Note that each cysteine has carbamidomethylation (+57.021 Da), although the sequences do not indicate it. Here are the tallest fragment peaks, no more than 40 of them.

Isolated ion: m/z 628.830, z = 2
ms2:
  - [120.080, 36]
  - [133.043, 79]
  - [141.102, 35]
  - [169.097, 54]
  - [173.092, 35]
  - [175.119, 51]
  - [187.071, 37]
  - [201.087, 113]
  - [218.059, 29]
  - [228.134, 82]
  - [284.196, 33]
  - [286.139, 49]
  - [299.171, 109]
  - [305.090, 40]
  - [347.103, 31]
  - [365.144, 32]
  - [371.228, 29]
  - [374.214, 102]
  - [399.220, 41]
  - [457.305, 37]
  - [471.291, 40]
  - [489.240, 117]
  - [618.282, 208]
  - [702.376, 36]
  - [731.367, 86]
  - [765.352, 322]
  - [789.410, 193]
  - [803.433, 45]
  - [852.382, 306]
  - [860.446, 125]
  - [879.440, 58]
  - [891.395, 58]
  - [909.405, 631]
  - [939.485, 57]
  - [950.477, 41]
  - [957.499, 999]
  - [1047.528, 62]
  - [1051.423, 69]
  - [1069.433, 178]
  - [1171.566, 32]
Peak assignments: 702.376 -> y6+, 789.410 -> y7+ +S, 860.446 -> y8+ +A, 957.499 -> y9+ +P, 201.087 -> b2+ +EA, 371.228 -> y3-NH3+, 939.485 -> y9-H2O+, 173.092 -> a2+, 141.102 -> int PA-CO, 169.097 -> int PA
Likeliest peptide: EAVPASAQDQLK
How sure: fairly high
Calculated mass: 1255.6408 Da
Matched intensity: 36%
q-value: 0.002

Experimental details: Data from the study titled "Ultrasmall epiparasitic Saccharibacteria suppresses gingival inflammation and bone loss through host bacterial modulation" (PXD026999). The sample analysed here came from Schaalia odontolytica. Conditions of this sample: material: cell wall; medium: brain heart infusion (BHI) broth; time: 24 h growth; extract: mutanolysin-released cell wall proteins. Peptides were generated by digestion with trypsin. Spectra from Orbitrap Fusion.